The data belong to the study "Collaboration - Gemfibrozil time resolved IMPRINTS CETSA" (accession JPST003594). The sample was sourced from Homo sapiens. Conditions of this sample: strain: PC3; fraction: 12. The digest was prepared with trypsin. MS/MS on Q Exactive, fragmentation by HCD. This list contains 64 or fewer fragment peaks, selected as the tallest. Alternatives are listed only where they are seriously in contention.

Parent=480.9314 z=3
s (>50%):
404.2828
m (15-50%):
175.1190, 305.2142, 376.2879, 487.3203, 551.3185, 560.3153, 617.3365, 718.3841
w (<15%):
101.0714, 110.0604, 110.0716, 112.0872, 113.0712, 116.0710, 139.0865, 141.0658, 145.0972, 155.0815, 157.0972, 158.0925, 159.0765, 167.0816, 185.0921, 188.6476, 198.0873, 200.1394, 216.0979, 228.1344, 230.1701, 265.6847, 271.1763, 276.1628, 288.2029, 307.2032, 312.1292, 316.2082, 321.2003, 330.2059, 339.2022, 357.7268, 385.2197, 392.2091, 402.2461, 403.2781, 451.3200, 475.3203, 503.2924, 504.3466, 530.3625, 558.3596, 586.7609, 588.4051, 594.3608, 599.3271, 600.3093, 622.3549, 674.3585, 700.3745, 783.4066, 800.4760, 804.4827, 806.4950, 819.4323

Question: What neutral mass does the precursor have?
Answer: From (m/z − 1.00728) × 3 we get 1439.772 Da.

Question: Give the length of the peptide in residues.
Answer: It has 11 residues.

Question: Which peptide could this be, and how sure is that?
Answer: (+304.21)-VM(+15.99)ATTGGTNLR
P(correct): 99%

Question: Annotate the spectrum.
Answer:
m/z 404.2828: b(1)+
m/z 617.3365: y(6)+
m/z 175.1190: y(1)+
m/z 718.3841: y(7)+
m/z 551.3185: b(2)+
m/z 376.2879: a(1)+
m/z 487.3203: b(2)-CH4SO+
m/z 305.2142: intact tag
m/z 560.3153: y(5)+
m/z 622.3549: b(3)+
m/z 158.0925: y(1)-NH3+
m/z 558.3596: b(3)-CH4SO+
m/z 216.0979: TN internal
m/z 402.2461: y(3)+
m/z 503.2924: y(4)+
m/z 271.1763: y(2)-NH3+
m/z 159.0765: TG internal
m/z 288.2029: y(2)+
m/z 385.2197: y(3)-NH3+
m/z 112.0872: R-NH3 immonium
m/z 819.4323: y(8)+
m/z 198.0873: TN-H2O internal
m/z 594.3608: a(3)+
m/z 200.1394: NL-CO internal
m/z 228.1344: NL internal
m/z 700.3745: y(7)-H2O+
m/z 141.0658: TG-H2O internal
m/z 599.3271: y(6)-H2O+
m/z 600.3093: y(6)-NH3+

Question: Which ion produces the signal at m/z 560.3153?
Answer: The identity of the m/z 560.3153 peak is y(5)+: the last 5 residues (GTNLR), charge 1+.